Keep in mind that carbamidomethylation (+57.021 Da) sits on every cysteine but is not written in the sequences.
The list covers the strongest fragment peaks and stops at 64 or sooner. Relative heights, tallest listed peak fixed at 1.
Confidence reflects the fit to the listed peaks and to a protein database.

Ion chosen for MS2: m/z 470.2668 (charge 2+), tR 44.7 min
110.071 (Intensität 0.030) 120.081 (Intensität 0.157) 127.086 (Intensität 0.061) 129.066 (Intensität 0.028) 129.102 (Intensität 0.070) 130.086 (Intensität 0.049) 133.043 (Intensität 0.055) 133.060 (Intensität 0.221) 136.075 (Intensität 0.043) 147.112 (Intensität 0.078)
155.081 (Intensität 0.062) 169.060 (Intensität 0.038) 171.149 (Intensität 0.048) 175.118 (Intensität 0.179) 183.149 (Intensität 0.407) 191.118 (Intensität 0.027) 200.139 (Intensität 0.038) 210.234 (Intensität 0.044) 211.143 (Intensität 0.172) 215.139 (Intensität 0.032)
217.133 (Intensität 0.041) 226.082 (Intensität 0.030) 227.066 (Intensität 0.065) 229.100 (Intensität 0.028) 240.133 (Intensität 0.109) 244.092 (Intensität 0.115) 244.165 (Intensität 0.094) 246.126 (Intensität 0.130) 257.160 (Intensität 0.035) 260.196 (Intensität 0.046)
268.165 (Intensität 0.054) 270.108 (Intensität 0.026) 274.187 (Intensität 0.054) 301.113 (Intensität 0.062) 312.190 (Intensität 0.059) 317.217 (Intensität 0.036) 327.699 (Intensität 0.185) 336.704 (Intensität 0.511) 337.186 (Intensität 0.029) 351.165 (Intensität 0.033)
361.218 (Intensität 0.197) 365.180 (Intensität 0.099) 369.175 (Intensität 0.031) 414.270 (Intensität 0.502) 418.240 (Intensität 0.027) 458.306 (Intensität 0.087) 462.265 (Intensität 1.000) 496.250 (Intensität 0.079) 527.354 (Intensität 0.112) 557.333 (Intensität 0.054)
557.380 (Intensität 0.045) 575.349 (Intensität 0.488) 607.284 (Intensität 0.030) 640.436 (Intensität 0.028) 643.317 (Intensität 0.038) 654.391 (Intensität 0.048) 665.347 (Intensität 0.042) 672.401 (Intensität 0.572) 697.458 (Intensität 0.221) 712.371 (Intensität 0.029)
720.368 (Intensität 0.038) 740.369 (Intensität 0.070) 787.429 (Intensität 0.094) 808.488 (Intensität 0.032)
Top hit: (pyro)-QGVPLTSVR
Estimated confidence: confident
PTMs: cyclisation to pyroglutamate on the N-terminus
Mass error: +0.5 ppm
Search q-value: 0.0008
Neutral mass: 938.519 Da
Residues the ladder does not order: Q1-G2
Fragment matches:
110.071 (Intensität 0.030)[unknown] 120.081 (Intensität 0.157)[unknown] 127.086 (Intensität 0.061)[unknown] 129.066 (Intensität 0.028)[unknown] 129.102 (Intensität 0.070)[unknown] 130.086 (Intensität 0.049)[unknown] 133.043 (Intensität 0.055)[unknown] 133.060 (Intensität 0.221)[unknown] 136.075 (Intensität 0.043)[unknown] 147.112 (Intensität 0.078)[unknown]
155.081 (Intensität 0.062)[unknown] 169.060 (Intensität 0.038)[b2] 171.149 (Intensität 0.048)[unknown] 175.118 (Intensität 0.179)[y1] 183.149 (Intensität 0.407)[PL-CO internal] 191.118 (Intensität 0.027)[unknown] 200.139 (Intensität 0.038)[unknown] 210.234 (Intensität 0.044)[unknown] 211.143 (Intensität 0.172)[PL internal] 215.139 (Intensität 0.032)[LT internal]
217.133 (Intensität 0.041)[unknown] 226.082 (Intensität 0.030)[unknown] 227.066 (Intensität 0.065)[unknown] 229.100 (Intensität 0.028)[unknown] 240.133 (Intensität 0.109)[a3] 244.092 (Intensität 0.115)[unknown] 244.165 (Intensität 0.094)[unknown] 246.126 (Intensität 0.130)[unknown] 257.160 (Intensität 0.035)[y2-NH3] 260.196 (Intensität 0.046)[unknown]
268.165 (Intensität 0.054)[unknown] 270.108 (Intensität 0.026)[unknown] 274.187 (Intensität 0.054)[y2] 301.113 (Intensität 0.062)[unknown] 312.190 (Intensität 0.059)[PLT internal] 317.217 (Intensität 0.036)[unknown] 327.699 (Intensität 0.185)[y6-H2O++] 336.704 (Intensität 0.511)[y6++] 337.186 (Intensität 0.029)[a4] 351.165 (Intensität 0.033)[unknown]
361.218 (Intensität 0.197)[y3] 365.180 (Intensität 0.099)[b4] 369.175 (Intensität 0.031)[unknown] 414.270 (Intensität 0.502)[unknown] 418.240 (Intensität 0.027)[unknown] 458.306 (Intensität 0.087)[unknown] 462.265 (Intensität 1.000)[y4] 496.250 (Intensität 0.079)[unknown] 527.354 (Intensität 0.112)[unknown] 557.333 (Intensität 0.054)[y5-H2O]
557.380 (Intensität 0.045)[unknown] 575.349 (Intensität 0.488)[y5] 607.284 (Intensität 0.030)[unknown] 640.436 (Intensität 0.028)[unknown] 643.317 (Intensität 0.038)[unknown] 654.391 (Intensität 0.048)[y6-H2O] 665.347 (Intensität 0.042)[unknown] 672.401 (Intensität 0.572)[y6] 697.458 (Intensität 0.221)[unknown] 712.371 (Intensität 0.029)[unknown]
720.368 (Intensität 0.038)[unknown] 740.369 (Intensität 0.070)[unknown] 787.429 (Intensität 0.094)[unknown] 808.488 (Intensität 0.032)[unknown]
Probably mixed in: DQGIIPGIK (2+, m/z 470.78): y1 147.112, b2 244.092, y2 260.196, b3 301.113, y3 317.217, y4 414.270, y5 527.354, y6 640.436, y7 697.458

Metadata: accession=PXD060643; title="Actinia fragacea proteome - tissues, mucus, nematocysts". Sample: Actinia fragacea. Recorded for this sample: extract: SDT buffer protein extract, trypsin digest. Proteins were proteolysed with trypsin. Recorded on Q Exactive HF.